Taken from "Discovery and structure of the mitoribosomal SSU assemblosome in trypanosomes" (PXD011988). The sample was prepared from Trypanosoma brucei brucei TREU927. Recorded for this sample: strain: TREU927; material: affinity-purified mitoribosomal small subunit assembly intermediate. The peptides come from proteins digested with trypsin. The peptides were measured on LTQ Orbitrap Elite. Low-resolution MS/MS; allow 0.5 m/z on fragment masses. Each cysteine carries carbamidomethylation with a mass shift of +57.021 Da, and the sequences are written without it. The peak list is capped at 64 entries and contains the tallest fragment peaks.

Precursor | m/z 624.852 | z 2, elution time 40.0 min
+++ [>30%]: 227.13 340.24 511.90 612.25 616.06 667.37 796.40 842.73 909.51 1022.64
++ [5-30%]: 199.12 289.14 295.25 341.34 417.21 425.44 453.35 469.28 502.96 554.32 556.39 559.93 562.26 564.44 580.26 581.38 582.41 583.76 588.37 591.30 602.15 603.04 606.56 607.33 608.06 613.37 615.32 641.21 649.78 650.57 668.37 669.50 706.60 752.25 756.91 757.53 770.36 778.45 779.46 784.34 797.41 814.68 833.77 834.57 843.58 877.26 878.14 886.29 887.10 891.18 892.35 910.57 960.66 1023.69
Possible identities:
#1 LLLLESYQNR (99%)
Explained intensity: 58%; Cleavages seen: 7 of 9; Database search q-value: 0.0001; From protein: Uncharacterized protein (30M24.380, Q586P5); Protein positions: 653-662
Labelled peaks: {"199.12": "a2", "227.13": "b2", "289.14": "y2", "340.24": "b3", "417.21": "y3", "425.44": "a4", "453.35": "b4", "511.90": "y8++", "562.26": "y4-H2O", "564.44": "b5-H2O", "580.26": "y4", "581.38": "y4 iso1", "582.41": "b5", "616.06": "p-H2O++", "667.37": "y5", "668.37": "y5 iso1", "796.40": "y6", "797.41": "y6 iso1", "909.51": "y7", "910.57": "y7 iso1", "960.66": "b8", "1022.64": "y8", "1023.69": "y8 iso1"}